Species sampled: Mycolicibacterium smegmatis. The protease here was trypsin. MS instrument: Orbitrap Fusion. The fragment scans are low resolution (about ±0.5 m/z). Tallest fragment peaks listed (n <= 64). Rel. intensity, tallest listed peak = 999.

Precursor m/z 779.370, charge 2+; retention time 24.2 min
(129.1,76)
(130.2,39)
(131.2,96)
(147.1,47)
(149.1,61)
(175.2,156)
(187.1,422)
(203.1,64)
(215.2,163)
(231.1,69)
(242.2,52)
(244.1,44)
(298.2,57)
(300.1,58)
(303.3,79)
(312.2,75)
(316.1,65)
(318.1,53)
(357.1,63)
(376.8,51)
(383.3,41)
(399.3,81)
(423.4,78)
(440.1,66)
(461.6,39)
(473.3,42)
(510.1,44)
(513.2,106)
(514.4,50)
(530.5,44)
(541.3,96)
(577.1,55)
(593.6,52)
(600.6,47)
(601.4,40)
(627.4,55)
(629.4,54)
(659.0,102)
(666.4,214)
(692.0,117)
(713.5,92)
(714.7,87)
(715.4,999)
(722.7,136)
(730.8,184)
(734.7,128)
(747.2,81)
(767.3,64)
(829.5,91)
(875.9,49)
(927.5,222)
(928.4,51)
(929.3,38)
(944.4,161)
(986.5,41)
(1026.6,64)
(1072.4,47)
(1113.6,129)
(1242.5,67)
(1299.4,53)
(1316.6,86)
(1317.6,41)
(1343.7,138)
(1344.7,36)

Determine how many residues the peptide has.
13 residues.

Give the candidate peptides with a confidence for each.
TITESVC[+57.0215]TPEHQR (high)

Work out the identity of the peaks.
175.2: y1
187.1: a2
215.2: b2
303.3: y2
316.1: b3
423.4: y3-NH3
666.4: y5
927.5: y7
928.4: y7 isotope
1026.6: y8
1113.6: y9
1242.5: y10
1343.7: y11
1344.7: y11 isotope

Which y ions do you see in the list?
y1, y2, y5, y7, y8, y9, y10 and y11.

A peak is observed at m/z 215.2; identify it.
What appears at m/z 215.2 is b2, namely the first 2 residues (TI), charge 1+.

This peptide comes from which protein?
Acyl-CoA dehydrogenase (MSMEG_5907, A0R4P5), residues 18 to 30.

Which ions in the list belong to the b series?
b2 and b3.